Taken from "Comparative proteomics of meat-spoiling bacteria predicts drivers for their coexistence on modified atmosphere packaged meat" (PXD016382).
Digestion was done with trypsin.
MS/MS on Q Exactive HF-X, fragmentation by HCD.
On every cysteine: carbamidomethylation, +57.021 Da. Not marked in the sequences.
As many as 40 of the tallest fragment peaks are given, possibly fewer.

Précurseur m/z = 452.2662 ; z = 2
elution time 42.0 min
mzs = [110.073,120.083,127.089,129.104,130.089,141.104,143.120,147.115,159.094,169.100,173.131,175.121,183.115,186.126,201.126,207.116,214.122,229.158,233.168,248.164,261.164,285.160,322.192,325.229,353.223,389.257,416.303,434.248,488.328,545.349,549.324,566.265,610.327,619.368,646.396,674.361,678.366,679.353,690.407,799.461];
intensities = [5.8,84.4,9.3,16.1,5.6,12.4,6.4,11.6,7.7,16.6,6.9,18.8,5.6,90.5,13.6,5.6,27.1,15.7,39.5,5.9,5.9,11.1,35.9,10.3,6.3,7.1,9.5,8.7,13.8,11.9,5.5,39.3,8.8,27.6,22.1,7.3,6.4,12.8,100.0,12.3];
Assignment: NVAMVTLR [99%]
Modified residues: none; Chemical formula: C38H70N12O11S; Calculated mass: 902.5008 Da; Precursor mass error: +18.9 ppm; Share of listed intensity explained: 39%; Neutral mass: 902.518 Da
Fragment ions: y6 = 690.41, a2 = 186.13, y5 = 619.37, b2 = 214.12, y1 = 175.12, y4 = 488.33, b3 = 285.16, y3 = 389.26